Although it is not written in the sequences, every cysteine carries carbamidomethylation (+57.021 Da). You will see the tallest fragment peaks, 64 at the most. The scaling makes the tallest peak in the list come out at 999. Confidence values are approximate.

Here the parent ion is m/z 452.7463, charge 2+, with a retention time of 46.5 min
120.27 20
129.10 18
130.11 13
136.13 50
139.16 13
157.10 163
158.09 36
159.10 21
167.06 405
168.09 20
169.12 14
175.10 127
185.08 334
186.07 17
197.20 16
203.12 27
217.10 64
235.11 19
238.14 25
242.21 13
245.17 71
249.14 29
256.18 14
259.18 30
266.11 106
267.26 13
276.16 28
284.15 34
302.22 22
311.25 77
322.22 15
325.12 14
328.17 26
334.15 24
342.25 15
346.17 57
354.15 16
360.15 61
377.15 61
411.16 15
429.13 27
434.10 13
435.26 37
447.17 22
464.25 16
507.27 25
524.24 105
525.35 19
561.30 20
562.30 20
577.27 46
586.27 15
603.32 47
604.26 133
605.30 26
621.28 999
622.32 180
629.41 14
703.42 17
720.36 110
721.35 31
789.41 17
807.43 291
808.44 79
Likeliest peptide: PSVPFTTR, probability 99%
Modified residues: none; Theoretical neutral mass: 903.4814 Da; Error: -3.7 ppm; Share of listed intensity explained: 78%; Bond coverage: 7 of 7; Protein: 1,25-dihydroxyvitamin D(3) 24-hydroxylase, mitochondrial (CYP24A1, Q07973); Species: Homo sapiens; Neutral mass: 903.478 Da; Order taken from the database: none
Annotated peaks: 157.10 a2 or y1-H2O | 167.06 b2-H2O | 175.10 y1 | 185.08 b2 | 259.18 y2-NH3 | 266.11 b3-H2O | 276.16 y2 | 284.15 b3 | 311.25 y5²⁺ | 360.15 y3-NH3 | 377.15 y3 | 507.27 y4-NH3 | 524.24 y4 | 525.35 y4 iso1 | 603.32 y5-H2O | 604.26 y5-NH3 | 605.30 y5-NH3 iso1 | 621.28 y5 | 622.32 y5 iso1 | 720.36 y6 | 721.35 y6 iso1 | 807.43 y7 | 808.44 y7 iso1

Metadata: Sample: Homo sapiens. Sample conditions: run type: fraction series; strain: HCCLM3; material: cultured cells; health: hepatocellular carcinoma; medium: DMEM with 10% fetal bovine serum; extract: whole-cell lysate tryptic peptides, high-pH reversed-phase fractionated; fraction: 6. For digestion, trypsin was used. Fragmentation by HCD; spectra measured on Q Exactive HF. Fragments were measured at unit resolution, so match them within 0.5 m/z.